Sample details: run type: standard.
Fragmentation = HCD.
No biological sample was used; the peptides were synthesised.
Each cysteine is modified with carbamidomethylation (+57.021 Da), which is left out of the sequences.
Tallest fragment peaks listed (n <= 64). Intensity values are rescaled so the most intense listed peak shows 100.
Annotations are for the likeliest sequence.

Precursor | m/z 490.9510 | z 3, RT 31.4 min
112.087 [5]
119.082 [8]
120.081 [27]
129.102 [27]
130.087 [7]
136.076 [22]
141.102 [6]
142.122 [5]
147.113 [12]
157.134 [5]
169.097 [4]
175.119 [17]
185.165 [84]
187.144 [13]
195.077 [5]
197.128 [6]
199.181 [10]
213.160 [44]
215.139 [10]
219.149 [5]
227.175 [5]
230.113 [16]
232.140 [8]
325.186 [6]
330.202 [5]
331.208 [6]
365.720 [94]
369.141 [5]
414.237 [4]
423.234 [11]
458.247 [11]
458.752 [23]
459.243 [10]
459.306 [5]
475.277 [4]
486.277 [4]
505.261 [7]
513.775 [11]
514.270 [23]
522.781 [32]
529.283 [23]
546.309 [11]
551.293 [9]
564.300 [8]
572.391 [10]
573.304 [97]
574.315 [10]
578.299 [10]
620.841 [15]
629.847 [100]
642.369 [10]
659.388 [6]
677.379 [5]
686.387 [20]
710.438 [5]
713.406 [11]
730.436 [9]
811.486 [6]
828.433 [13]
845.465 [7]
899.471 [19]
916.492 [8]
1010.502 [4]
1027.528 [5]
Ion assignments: immonium R-NH3 (112.087); y1 (175.119); a2 (185.165); internal LT-CO (187.144); internal LT-H2O (197.128); internal LL-CO (199.181); b2 (213.160); internal LT (215.139); internal LL (227.175); internal TQ (230.113); y2 (232.140); y6^2 (330.202); y7^2 (365.720); internal LTQA (414.237); y8^2 (423.234); y4-NH3 (458.247); y9^2 (458.752); y4 (475.277); y10-H2O^2 (513.775); y10-NH3^2 (514.270); y10^2 (522.781); y5-NH3 (529.283); y5 (546.309); y11-H2O^2 (564.300); y11^2 (573.304); y12-H2O^2 (620.841); y12^2 (629.847); y6-NH3 (642.369); y6 (659.388); y13-H2O^2 (677.379); y13^2 (686.387); y7-NH3 (713.406); y7 (730.436); y8-NH3 (828.433); y8 (845.465); y9-NH3 (899.471); y9 (916.492); y10-NH3 (1027.528)
Best candidate: VLLTQADALASRGR - 0.99
Modifications: none
Elemental formula: C62H111N21O20
Precursor error: -0.2 ppm
Share of listed intensity explained: 78%
Bonds covered: 12 of 13
Order not shown by the fragments: S11-R12